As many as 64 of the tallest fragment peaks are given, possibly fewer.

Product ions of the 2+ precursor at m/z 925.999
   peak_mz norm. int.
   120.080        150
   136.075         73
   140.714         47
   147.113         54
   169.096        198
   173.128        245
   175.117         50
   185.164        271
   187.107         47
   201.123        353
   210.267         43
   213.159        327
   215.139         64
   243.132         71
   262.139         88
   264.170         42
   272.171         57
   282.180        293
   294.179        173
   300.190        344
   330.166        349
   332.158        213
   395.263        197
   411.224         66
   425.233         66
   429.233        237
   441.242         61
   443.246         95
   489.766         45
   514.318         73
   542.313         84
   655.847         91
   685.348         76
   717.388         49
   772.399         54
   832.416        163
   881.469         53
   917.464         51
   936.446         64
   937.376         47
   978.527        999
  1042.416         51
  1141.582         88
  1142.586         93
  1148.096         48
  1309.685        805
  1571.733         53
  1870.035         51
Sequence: IVSLEPAYPPVFYLN(deam)K (very strong, 99%)
Modifications: deamidation on N15
Explained intensity: 84%
Cleavages seen: 9 of 15
Protein: Desmoglein-2 (DSG2, Q14126)
Measured neutral mass: 1849.983 Da
Order not fixed by the main ion series: I1-V2, L4-E5, P6-A7, P10-V11, F12-L14
Peak labels:
m/z 147.113: y1
m/z 262.139: y2
m/z 685.348: y5
m/z 881.469: y7
m/z 978.527: y8
m/z 489.766: y8²⁺
m/z 1141.582: y9
m/z 1309.685: y11
m/z 213.159: b2
m/z 300.190: b3
m/z 542.313: b5
m/z 282.180: b3-H2O
m/z 395.263: b4-H2O
m/z 185.164: a2
m/z 514.318: a5
m/z 169.096: internal PA
m/z 173.128: internal SL-CO
m/z 187.107: internal VS
m/z 201.123: internal SL
m/z 215.139: internal LE-CO
m/z 243.132: internal LE
m/z 294.179: internal PPV
m/z 330.166: internal SLE
m/z 332.158: internal PAY
m/z 411.224: internal LEPA
m/z 429.233: internal VSLE
m/z 120.080: F immonium
m/z 136.075: Y immonium
m/z 1142.586: y9 M+1

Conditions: Source organism: Homo sapiens. Experimental condition: material: colorectal tissue, microdissected cells (FFPE); clinical group: adenoma. Proteolysis was carried out with trypsin. Method used for fragmentation: HCD.